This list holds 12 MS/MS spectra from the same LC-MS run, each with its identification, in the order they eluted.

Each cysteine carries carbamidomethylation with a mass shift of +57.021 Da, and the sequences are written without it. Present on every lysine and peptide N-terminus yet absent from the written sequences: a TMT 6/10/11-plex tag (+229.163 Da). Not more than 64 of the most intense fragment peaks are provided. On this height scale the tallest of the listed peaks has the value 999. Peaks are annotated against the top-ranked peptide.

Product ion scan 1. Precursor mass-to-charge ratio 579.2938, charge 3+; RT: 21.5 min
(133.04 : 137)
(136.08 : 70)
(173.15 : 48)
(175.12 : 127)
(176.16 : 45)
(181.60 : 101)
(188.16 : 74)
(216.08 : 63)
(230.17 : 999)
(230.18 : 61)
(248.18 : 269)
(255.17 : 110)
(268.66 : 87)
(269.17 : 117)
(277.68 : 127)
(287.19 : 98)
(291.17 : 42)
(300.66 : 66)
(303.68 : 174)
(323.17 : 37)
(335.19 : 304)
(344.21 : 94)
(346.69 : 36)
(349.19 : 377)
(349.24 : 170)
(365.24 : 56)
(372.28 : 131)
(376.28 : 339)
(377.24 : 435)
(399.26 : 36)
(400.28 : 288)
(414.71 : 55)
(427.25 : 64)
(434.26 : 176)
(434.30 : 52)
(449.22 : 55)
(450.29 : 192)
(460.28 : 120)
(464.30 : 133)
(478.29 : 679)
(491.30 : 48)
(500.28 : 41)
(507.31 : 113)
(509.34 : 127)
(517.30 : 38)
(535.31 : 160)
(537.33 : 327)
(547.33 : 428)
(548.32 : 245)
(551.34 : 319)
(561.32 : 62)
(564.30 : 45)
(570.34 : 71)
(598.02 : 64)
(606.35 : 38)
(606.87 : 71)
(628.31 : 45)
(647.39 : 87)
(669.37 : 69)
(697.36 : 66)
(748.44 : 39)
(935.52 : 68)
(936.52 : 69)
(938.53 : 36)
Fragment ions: 133.04 [C(cam) immonium], 230.17 [cleaved tag], 269.17 [b3^2], 287.19 [b1], 349.19 [b4^2], 372.28 [a2], 376.28 [y1], 400.28 [b2], 414.71 [b5^2], 491.30 [y2], 509.34 [a3], 537.33 [b3], 548.32 [y3], 647.39 [y4], 669.37 [a4], 697.36 [b4], 748.44 [y5]
Peptide: GLHCMCTVGDK - confident
Mods: only the fixed ones
Molecular formula: C66[13C]8H124N18[15N]2O21S3

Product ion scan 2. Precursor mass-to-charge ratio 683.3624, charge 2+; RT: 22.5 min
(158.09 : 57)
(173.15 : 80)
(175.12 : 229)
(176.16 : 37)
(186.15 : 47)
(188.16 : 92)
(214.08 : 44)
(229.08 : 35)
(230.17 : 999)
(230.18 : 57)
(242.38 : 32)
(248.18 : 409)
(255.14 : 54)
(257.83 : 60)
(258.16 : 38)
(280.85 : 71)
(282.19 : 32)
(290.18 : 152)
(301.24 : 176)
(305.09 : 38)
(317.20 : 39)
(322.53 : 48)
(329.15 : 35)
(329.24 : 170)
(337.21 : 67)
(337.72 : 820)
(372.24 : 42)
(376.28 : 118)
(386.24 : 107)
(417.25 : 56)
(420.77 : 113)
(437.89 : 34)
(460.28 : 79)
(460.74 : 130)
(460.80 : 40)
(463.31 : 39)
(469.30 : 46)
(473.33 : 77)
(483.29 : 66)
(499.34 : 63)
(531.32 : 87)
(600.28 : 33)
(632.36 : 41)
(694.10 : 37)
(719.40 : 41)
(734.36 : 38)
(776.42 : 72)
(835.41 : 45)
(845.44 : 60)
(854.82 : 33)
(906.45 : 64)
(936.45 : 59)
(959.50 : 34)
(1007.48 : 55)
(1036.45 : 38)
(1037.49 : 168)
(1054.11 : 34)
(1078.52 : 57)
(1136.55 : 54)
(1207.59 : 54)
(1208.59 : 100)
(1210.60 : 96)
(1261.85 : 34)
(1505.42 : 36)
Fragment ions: 158.09 [y1-NH3], 175.12 [y1], 230.17 [cleaved tag], 301.24 [a1], 305.09 [internal SGC], 329.24 [b1], 460.28 [b2], 531.32 [b3], 632.36 [b4], 719.40 [b5], 734.36 [y7], 776.42 [b6], 835.41 [y8], 906.45 [y9], 936.45 [b7], 1007.48 [b8], 1037.49 [y10], 1078.52 [b9]
Peptide: VMATSGCAAIR - confident
Mods: only the fixed ones
Molecular formula: C53[13C]4H101N16[15N]O17S2

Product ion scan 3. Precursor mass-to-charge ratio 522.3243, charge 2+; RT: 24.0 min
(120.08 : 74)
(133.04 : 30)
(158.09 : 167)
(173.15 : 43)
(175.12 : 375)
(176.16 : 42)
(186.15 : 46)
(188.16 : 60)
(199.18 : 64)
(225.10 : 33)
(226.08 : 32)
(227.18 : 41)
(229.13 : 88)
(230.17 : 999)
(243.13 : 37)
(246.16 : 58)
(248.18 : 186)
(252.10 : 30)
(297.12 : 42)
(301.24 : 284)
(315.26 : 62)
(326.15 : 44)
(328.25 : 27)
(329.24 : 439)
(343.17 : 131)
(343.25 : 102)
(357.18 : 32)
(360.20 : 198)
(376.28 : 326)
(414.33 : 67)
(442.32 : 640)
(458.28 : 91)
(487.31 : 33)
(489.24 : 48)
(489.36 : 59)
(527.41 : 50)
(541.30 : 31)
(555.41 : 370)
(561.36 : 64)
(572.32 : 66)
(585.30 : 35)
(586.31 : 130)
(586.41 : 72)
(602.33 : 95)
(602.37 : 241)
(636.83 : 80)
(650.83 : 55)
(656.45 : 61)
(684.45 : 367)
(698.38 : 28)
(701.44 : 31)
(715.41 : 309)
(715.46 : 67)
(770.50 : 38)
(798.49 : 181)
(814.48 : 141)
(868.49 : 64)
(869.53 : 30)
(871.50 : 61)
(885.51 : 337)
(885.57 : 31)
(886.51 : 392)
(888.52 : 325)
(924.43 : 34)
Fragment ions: 158.09 [y1-NH3], 175.12 [y1], 199.18 [internal LL-CO], 227.18 [internal LL], 229.13 [y2-NH3], 230.17 [cleaved tag], 243.13 [internal LE], 246.16 [y2], 301.24 [a1], 329.24 [b1], 343.17 [y3-NH3], 357.18 [internal LEN], 360.20 [y3], 414.33 [a2], 442.32 [b2], 489.24 [y4], 527.41 [a3], 555.41 [b3], 585.30 [y5-NH3], 602.33 [y5], 656.45 [a4], 684.45 [b4], 698.38 [y6-NH3], 715.41 [y6], 770.50 [a5], 798.49 [b5], 869.53 [b6]
Peptide: VLLENAR - confident
Mods: only the fixed ones
Molecular formula: C43[13C]4H83N12[15N]O13

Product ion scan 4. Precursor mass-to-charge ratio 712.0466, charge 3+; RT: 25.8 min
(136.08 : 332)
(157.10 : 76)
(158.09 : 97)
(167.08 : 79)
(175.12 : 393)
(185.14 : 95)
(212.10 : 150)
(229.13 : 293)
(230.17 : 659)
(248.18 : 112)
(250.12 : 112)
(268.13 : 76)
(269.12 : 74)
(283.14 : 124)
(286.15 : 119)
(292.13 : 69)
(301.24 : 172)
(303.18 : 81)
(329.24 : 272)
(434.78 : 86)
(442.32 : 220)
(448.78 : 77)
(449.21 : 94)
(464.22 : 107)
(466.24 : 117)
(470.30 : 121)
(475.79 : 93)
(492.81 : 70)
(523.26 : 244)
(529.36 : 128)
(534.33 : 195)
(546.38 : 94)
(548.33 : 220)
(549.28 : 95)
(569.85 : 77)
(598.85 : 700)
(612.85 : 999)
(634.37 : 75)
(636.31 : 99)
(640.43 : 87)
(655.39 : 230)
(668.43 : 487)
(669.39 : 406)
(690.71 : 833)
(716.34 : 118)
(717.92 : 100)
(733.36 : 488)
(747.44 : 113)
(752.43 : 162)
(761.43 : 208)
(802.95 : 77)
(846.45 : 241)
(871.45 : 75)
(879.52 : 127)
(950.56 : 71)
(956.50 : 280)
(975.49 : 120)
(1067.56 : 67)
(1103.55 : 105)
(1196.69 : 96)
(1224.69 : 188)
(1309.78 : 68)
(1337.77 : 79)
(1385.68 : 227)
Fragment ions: 136.08 [Y immonium], 158.09 [y1-NH3], 175.12 [y1], 212.10 [internal PN], 230.17 [cleaved tag], 283.14 [internal PNA], 286.15 [y2-NH3], 292.13 [internal YQ], 301.24 [a1], 303.18 [y2], 329.24 [b1], 442.32 [b2], 448.78 [b6^2], 449.21 [y3-NH3], 466.24 [y3], 475.79 [b7-NH3^2], 529.36 [b3], 548.33 [b8^2], 549.28 [y4-CH4SO], 612.85 [b9^2], 636.31 [y5-CH4SO], 668.43 [b4-NH3], 669.39 [b10^2], 690.71 [prec-CH4SO^3], 716.34 [y12-H2O^2], 717.92 [b11^2], 733.36 [y6-CH4SO], 752.43 [b12-H2O^2], 761.43 [b12^2], 846.45 [y7-CH4SO], 879.52 [b6-NH3], 950.56 [b7-NH3], 975.49 [y8-CH4SO], 1103.55 [y9-CH4SO], 1196.69 [a9], 1224.69 [b9], 1309.78 [a10], 1337.77 [b10], 1385.68 [y12-CH4SO]
Peptide: VLSRPNAQELPSM(ox)YQR - confident
Mods: oxidation on M13
Molecular formula: C89[13C]4H153N26[15N]O28S

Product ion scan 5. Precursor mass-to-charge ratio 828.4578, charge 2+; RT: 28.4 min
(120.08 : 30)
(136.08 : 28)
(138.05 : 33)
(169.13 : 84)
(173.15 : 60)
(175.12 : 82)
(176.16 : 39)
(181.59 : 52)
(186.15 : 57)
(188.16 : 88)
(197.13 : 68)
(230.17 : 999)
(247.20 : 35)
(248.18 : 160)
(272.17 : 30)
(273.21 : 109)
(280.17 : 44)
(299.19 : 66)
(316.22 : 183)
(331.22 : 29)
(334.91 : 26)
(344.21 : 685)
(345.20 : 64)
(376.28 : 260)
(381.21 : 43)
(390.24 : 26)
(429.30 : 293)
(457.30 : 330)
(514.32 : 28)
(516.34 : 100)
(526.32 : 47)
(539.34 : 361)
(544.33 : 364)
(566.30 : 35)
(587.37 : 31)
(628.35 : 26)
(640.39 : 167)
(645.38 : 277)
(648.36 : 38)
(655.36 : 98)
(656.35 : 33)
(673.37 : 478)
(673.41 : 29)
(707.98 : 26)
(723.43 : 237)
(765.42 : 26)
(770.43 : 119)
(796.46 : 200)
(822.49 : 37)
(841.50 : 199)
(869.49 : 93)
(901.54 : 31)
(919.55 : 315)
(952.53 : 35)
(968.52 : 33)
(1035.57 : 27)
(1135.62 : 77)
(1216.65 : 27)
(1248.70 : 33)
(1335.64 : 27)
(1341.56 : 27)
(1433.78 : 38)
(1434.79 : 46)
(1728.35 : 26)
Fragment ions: 136.08 [Y immonium], 169.13 [internal PV-CO], 197.13 [internal PV], 230.17 [cleaved tag], 316.22 [a1], 344.21 [b1], 376.28 [y1], 429.30 [a2], 457.30 [b2], 516.34 [a3], 526.32 [b3-H2O], 539.34 [y2], 544.33 [b3], 640.39 [y3], 645.38 [a4], 655.36 [b4-H2O], 656.35 [b4-NH3], 673.37 [b4], 723.43 [y4-CH4SO], 770.43 [b5], 796.46 [prec-CH4SO^2], 822.49 [y5-CH4SO], 841.50 [a6], 869.49 [b6], 919.55 [y6-CH4SO], 952.53 [b7-CH4SO], 1135.62 [y8-CH4SO], 1216.65 [b9-CH4SO], 1248.70 [y9-CH4SO]
Peptide: NLSEPVM(ox)TYK - confident
Mods: oxidation on M7
Molecular formula: C68[13C]8H124N14[15N]2O22S

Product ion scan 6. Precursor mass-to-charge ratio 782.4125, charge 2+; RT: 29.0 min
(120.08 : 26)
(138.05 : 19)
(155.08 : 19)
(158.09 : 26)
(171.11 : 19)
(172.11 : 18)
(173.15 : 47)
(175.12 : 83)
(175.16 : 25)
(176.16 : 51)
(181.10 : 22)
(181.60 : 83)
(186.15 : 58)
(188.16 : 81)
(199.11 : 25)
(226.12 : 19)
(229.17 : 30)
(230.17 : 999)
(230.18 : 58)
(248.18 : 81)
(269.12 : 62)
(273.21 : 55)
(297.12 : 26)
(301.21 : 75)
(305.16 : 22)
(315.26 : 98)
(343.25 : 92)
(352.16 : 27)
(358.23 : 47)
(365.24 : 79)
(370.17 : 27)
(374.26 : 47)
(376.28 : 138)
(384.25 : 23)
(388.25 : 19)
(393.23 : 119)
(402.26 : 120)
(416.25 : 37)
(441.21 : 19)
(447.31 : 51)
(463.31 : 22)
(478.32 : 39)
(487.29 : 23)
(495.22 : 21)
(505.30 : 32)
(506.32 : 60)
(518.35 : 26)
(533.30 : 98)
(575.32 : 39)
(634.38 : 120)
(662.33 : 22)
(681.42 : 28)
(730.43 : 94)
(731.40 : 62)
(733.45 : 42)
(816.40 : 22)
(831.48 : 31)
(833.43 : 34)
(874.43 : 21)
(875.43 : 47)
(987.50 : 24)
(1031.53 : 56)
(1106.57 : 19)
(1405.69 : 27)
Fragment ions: 120.08 [F immonium], 158.09 [y1-NH3], 175.12 [y1], 230.17 [cleaved tag], 269.12 [internal PGN], 273.21 [a1], 301.21 [b1], 305.16 [y2-NH3], 370.17 [internal TPGN], 374.26 [a2], 384.25 [b2-H2O], 402.26 [b2], 441.21 [internal PGNTA], 505.30 [a3], 533.30 [b3], 662.33 [y6-NH3], 731.40 [b5], 816.40 [y8-NH3], 833.43 [y8], 1031.53 [y10]
Peptide: ATMPTPGNTAAFR - probable
Mods: only the fixed ones
Molecular formula: C65[13C]4H111N18[15N]O20S

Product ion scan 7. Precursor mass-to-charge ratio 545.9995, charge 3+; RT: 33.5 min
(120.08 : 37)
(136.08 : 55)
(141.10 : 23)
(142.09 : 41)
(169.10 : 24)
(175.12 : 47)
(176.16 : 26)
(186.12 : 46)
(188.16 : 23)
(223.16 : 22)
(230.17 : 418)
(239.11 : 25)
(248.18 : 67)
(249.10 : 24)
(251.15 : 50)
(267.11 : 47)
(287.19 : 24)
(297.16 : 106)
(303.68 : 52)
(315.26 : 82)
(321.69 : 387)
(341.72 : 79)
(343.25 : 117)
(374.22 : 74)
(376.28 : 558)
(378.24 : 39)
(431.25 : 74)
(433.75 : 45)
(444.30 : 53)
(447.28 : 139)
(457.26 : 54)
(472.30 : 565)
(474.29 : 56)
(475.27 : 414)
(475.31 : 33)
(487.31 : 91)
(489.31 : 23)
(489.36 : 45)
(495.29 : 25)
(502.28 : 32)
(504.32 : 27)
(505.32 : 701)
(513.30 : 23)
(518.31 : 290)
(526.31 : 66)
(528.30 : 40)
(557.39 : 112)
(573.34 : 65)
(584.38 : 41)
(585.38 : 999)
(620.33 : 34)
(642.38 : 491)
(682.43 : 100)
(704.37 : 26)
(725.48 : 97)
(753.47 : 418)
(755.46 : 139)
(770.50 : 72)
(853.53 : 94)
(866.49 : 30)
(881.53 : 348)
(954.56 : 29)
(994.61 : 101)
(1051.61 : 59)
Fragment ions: 141.10 [internal PA-CO], 169.10 [internal PA], 223.16 [internal LH-CO], 230.17 [cleaved tag], 239.11 [internal HE-CO], 249.10 [internal HE-H2O], 251.15 [internal LH], 267.11 [internal HE], 297.16 [internal PAQ], 315.26 [a1], 321.69 [y3^2], 343.25 [b1], 376.28 [y1], 378.24 [y4^2], 433.75 [y5-NH3^2], 444.30 [a2], 472.30 [b2], 487.31 [y2-H2O], 505.32 [y2], 526.31 [y7^2], 557.39 [a3], 585.38 [b3], 642.38 [y3], 682.43 [b4], 725.48 [a5], 753.47 [b5], 755.46 [y4], 853.53 [a6], 866.49 [y5-NH3], 881.53 [b6], 954.56 [y6], 994.61 [b7], 1051.61 [y7]
Peptide: IELPAQLHEK - confident
Mods: only the fixed ones
Molecular formula: C69[13C]8H128N16[15N]2O20

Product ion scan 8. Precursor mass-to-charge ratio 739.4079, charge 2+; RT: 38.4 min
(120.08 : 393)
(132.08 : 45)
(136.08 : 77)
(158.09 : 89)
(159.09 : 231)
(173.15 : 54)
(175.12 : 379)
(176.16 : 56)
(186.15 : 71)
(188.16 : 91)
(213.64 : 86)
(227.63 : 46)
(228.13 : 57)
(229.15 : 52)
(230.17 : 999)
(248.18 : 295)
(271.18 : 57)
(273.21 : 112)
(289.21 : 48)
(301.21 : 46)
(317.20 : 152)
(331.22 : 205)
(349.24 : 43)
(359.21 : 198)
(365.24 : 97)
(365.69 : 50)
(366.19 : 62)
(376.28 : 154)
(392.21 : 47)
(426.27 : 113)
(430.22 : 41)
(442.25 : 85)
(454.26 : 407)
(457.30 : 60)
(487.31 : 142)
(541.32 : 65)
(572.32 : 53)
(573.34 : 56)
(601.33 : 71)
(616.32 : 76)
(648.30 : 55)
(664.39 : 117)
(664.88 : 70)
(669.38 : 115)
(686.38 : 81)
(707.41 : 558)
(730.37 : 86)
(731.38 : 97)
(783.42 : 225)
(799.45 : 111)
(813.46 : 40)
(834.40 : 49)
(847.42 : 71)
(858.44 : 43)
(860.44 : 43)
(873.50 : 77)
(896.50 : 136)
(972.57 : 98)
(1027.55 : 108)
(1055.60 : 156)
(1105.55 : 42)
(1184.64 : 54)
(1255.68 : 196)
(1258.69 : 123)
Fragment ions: 158.09 [y1-NH3], 175.12 [y1], 230.17 [cleaved tag], 271.18 [y2-NH3], 331.22 [a1], 359.21 [b1], 442.25 [b2-CH4SO], 541.32 [b3-CH4SO], 669.38 [b4-CH4SO], 707.41 [prec-CH4SO^2], 783.42 [b5-CH4SO], 847.42 [b5], 873.50 [y7], 896.50 [b6-CH4SO], 972.57 [y8], 1027.55 [b7-CH4SO], 1055.60 [y9-CH4SO]
Peptide: EM(ox)VQNLMVLR - probable
Mods: oxidation on M2
Molecular formula: C60[13C]4H113N16[15N]O18S2

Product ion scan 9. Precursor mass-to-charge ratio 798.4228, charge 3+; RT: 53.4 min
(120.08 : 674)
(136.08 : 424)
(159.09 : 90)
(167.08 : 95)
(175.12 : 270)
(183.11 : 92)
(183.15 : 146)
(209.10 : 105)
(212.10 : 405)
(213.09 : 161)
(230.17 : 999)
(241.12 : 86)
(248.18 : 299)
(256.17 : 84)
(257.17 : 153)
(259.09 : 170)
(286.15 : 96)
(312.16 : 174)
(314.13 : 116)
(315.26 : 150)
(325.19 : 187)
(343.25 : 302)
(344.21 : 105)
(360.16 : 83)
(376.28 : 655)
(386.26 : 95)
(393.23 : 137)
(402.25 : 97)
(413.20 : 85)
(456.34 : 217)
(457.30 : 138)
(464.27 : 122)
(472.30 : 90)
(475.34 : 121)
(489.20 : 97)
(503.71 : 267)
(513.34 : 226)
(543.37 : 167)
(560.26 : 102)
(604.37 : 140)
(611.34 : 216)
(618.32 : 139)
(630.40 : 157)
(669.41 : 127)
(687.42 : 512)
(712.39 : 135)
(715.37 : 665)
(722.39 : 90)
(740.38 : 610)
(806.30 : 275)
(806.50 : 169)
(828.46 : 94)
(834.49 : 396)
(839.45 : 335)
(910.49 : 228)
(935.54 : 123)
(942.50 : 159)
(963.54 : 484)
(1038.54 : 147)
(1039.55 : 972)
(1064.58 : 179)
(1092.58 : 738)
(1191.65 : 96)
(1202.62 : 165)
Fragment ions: 120.08 [F immonium], 136.08 [Y immonium], 175.12 [y1], 212.10 [internal PN], 230.17 [cleaved tag], 259.09 [internal EE], 286.15 [y2-NH3], 314.13 [internal PSE], 315.26 [a1], 325.19 [internal PNL], 343.25 [b1], 402.25 [y3], 413.20 [internal PSEV], 456.34 [b2], 543.37 [b3], 618.32 [y5], 630.40 [b4], 669.41 [b5-H2O], 687.42 [b5], 715.37 [y6], 806.50 [a6], 828.46 [y7], 834.49 [b6], 935.54 [a7], 942.50 [y8], 963.54 [b7], 1039.55 [y9], 1064.58 [a8], 1092.58 [b8], 1191.65 [b9], 1202.62 [y10]
Peptide: LLSSGFEEVYPNLPSEVQR - confident
Mods: only the fixed ones
Molecular formula: C105[13C]4H170N25[15N]O34

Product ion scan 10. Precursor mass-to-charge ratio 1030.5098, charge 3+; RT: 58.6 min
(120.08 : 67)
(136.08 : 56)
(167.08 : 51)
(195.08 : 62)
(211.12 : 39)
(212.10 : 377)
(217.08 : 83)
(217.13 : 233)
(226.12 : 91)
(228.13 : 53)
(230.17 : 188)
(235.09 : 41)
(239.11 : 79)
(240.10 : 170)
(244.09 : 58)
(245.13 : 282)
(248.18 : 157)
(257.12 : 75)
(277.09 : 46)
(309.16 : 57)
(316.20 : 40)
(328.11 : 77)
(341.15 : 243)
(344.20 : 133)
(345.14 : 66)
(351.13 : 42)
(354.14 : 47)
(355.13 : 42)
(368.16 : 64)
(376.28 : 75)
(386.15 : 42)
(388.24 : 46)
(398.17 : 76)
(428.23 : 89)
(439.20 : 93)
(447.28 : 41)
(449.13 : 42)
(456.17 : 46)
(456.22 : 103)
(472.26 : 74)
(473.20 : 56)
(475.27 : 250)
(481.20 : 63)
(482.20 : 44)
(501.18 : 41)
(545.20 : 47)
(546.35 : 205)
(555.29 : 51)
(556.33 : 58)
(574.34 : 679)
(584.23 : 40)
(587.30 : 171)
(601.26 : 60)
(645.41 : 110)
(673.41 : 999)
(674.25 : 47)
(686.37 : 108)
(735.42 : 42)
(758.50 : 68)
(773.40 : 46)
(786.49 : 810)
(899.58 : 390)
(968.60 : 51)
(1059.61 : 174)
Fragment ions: 120.08 [F immonium], 212.10 [internal PN], 217.08 [y2-H2O], 217.13 [internal PF-CO], 226.12 [internal PQ], 228.13 [internal VQ], 230.17 [cleaved tag], 235.09 [y2], 244.09 [internal QD], 245.13 [internal PF], 257.12 [internal QQ], 277.09 [internal M(ox)E], 309.16 [internal PNP], 341.15 [internal PQD], 344.20 [internal PFV], 345.14 [y3-H2O], 386.15 [internal CPQ], 388.24 [b2], 398.17 [internal PQDG], 447.28 [a3], 449.13 [internal DGM(ox)E], 456.22 [internal PNPF], 472.26 [internal PFVQ], 473.20 [y4-H2O], 475.27 [b3], 501.18 [internal CPQD], 545.20 [internal PQDGM(ox)], 546.35 [a4], 555.29 [internal PNPFV], 556.33 [b4-H2O], 574.34 [b4], 601.26 [y5-H2O], 645.41 [a5], 673.41 [b5], 674.25 [internal PQDGM(ox)E], 758.50 [a6], 786.49 [b6], 899.58 [b7], 1059.61 [b8]
Peptide: GTSVVLICPQDGM(ox)EAIPNPFVQQQDT - probable
Mods: oxidation on M13
Molecular formula: C130[13C]4H214N33[15N]O45S2

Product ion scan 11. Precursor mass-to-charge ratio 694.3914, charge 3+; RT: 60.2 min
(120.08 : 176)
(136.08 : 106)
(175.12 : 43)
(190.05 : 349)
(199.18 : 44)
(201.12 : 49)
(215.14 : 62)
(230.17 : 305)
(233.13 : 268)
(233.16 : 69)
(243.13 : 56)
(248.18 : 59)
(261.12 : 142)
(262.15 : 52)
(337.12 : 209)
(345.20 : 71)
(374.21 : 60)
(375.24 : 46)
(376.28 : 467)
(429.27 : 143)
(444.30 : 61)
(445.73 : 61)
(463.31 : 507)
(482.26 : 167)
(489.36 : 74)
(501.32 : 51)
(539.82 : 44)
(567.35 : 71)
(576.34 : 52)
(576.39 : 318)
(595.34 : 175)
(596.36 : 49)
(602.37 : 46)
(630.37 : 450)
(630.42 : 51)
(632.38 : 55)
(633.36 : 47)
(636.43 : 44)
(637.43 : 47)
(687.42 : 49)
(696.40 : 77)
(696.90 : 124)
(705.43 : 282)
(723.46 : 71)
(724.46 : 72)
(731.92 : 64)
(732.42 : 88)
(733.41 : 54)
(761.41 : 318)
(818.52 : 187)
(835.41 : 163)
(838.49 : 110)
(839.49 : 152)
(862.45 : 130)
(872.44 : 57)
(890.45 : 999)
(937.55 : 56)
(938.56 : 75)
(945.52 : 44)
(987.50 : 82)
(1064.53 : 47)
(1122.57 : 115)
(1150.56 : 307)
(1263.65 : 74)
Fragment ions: 136.08 [Y immonium], 201.12 [internal LS], 215.14 [internal LE-CO], 230.17 [cleaved tag], 233.13 [internal PY-CO], 243.13 [internal LE], 261.12 [internal PY], 374.21 [internal PYL], 376.28 [y1], 444.30 [b2], 463.31 [y2], 501.32 [b3], 576.39 [y3], 596.36 [y8^2], 602.37 [a4], 630.37 [b4], 687.42 [y4-H2O], 705.43 [y4], 733.41 [a5], 761.41 [b5], 818.52 [y5], 862.45 [a6], 872.44 [b6-H2O], 890.45 [b6], 987.50 [b7], 1122.57 [a8], 1150.56 [b8], 1263.65 [b9]
Peptide: TLGEMEPYLLELSK - confident
Mods: only the fixed ones
Molecular formula: C89[13C]8H159N17[15N]2O28S

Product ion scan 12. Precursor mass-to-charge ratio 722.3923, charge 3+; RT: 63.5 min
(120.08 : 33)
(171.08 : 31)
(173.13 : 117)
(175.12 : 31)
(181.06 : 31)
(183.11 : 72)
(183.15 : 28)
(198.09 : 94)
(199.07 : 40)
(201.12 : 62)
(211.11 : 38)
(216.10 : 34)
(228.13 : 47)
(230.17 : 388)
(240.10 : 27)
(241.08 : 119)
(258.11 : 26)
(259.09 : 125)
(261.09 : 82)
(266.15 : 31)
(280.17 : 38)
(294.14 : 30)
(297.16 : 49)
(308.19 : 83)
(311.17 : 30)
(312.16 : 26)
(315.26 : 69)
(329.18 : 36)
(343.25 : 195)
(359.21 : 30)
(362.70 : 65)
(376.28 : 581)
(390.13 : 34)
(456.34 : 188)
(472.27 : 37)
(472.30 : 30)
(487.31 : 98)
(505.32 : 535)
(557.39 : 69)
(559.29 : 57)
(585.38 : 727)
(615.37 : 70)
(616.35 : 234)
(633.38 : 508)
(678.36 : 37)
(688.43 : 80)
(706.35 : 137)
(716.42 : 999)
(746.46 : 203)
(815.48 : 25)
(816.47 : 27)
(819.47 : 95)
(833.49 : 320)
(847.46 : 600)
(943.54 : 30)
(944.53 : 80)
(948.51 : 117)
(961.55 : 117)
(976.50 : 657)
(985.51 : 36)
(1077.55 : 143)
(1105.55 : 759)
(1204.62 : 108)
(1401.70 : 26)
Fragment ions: 173.13 [internal SL-CO], 183.11 [internal SL-H2O], 198.09 [internal QS-H2O], 201.12 [internal SL], 216.10 [internal QS], 228.13 [internal VQ], 230.17 [cleaved tag], 240.10 [internal QE-H2O], 241.08 [internal EE-H2O], 258.11 [internal QE], 259.09 [internal EE], 261.09 [internal EM], 308.19 [y3-H2O^2], 311.17 [internal QSL-H2O], 315.26 [a1], 329.18 [internal QSL], 343.25 [b1], 376.28 [y1], 390.13 [internal MEE], 456.34 [b2], 472.27 [y6-H2O^2], 487.31 [y2-H2O], 505.32 [y2], 557.39 [a3], 585.38 [b3], 615.37 [y3-H2O], 616.35 [y3-NH3], 633.38 [y3], 688.43 [a4], 716.42 [b4], 746.46 [y4], 815.48 [y5-H2O], 816.47 [y5-NH3], 819.47 [a5], 833.49 [y5], 847.46 [b5], 943.54 [y6-H2O], 944.53 [y6-NH3], 948.51 [a6], 961.55 [y6], 976.50 [b6], 1077.55 [a7], 1105.55 [b7], 1204.62 [b8], 1401.70 [b10-H2O]
Peptide: LLEMMEEVQSLQEK - confident
Mods: only the fixed ones
Molecular formula: C88[13C]8H163N19[15N]2O30S2

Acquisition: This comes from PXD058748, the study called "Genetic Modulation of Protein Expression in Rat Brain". Sample origin: Rattus norvegicus. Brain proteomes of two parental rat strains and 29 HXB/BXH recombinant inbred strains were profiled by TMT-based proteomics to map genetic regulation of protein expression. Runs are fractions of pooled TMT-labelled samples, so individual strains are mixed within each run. Sample conditions: material: whole brain. Peptides were generated by digestion with trypsin. Mass spectrometer Orbitrap Fusion, fragmentation HCD.